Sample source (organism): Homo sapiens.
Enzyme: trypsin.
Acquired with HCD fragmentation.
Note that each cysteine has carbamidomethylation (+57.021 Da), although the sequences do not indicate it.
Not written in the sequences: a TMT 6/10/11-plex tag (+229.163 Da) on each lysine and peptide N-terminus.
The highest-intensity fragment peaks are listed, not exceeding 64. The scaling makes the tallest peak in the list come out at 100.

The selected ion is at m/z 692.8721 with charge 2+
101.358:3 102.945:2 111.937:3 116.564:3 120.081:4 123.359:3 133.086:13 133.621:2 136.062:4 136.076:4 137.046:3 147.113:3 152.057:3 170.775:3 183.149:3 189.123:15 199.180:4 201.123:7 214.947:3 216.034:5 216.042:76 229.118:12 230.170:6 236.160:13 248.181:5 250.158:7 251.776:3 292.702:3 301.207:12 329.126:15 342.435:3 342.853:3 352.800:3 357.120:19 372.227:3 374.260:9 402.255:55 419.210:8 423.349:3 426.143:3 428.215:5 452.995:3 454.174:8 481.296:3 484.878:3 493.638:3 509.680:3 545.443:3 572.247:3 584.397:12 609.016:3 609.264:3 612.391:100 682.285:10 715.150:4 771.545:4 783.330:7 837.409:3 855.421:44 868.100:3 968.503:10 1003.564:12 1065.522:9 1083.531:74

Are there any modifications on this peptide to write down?
Yes, report phosphorylation on Y5.

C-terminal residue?
That is glycine (G).

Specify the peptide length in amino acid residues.
10 residues in total.

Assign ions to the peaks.
189.123 (y2 +LG); 301.207 (b1 +A); 402.255 (b2 +T); 612.391 (b4 +PI); 855.421 (b5 +Y(+79.97)); 968.503 (b6 +L); 1083.531 (b7 +D); 481.296 (b3-H2O); 837.409 (b5-H2O); 1065.522 (b7-H2O); 374.260 (a2); 584.397 (a4); 201.123 (internal LD-CO); 229.118 (internal LD); 329.126 (internal IY(+79.97)-CO); 357.120 (internal IY(+79.97)); 454.174 (internal PIY(+79.97)); 682.285 (internal PIY(+79.97)LD); 136.076 (immonium Y); 216.042 (immonium Y(ph)); 230.170 (tag ion)

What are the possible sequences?
ATPIY(+79.97)LDILG (99%)

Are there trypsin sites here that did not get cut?
No, none.

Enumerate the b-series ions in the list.
b1, b2, b4, b5, b6 and b7.

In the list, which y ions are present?
y2.